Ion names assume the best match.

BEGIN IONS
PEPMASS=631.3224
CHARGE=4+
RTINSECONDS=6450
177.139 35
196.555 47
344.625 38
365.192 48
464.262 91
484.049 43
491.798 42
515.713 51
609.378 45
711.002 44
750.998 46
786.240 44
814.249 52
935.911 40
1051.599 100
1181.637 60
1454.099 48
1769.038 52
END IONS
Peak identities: 365.192 -> b3; 464.262 -> b4; 1181.637 -> y11
What it could be:
* HNLVQTEDSAVFMGPASIIVHEK, probability 60%
* anything else, probability 40%
Neutral mass: 2521.260 Da

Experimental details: This sample is of Sparus aurata origin. Sample details: material: liver; trial: overcrowding; time: 54 days. The digesting enzyme was trypsin. What were the spectra measured on? Q Exactive.